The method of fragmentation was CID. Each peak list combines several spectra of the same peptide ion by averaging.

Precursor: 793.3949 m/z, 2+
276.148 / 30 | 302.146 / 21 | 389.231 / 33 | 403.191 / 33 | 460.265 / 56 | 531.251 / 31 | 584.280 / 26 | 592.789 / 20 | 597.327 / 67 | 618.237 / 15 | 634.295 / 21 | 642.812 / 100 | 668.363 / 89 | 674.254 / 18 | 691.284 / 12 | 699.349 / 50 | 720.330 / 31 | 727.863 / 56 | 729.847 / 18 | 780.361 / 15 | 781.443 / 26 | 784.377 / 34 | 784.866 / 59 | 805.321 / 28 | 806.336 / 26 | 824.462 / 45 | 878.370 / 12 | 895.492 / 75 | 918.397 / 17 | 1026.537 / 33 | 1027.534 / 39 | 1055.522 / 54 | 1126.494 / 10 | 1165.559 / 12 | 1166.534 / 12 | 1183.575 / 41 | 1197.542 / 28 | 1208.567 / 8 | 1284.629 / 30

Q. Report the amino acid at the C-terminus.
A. K, that is, lysine.

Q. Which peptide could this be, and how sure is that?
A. MGITQC[Carbamidomethyl]NIAHALEK - firm, 99%

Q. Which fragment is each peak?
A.
* 276.148 = y2
* 302.146 = b3
* 389.231 = y3
* 403.191 = b4
* 460.265 = y4
* 531.251 = b5
* 597.327 = y5
* 634.295 = y11-NH3^2+
* 642.812 = y11^2+
* 668.363 = y6
* 674.254 = b6-NH3
* 691.284 = b6
* 699.349 = y12^2+
* 720.330 = b13^2+
* 727.863 = y13^2+
* 781.443 = y7
* 784.377 = precursor-H2O^2+
* 784.866 = precursor-NH3^2+
* 805.321 = b7
* 806.336 = b7 M+1
* 895.492 = y8
* 918.397 = b8
* 1055.522 = y9
* 1126.494 = b10
* 1165.559 = y10-H2O
* 1166.534 = y10-NH3
* 1183.575 = y10
* 1197.542 = b11
* 1284.629 = y11

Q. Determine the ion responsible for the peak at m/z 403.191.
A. The ion at m/z 403.191 is b4, corresponding to the first 4 residues (MGIT), charge 1+.

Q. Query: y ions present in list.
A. y2, y3, y4, y5, y6, y7, y8, y9, y10, y11, y12 and y13.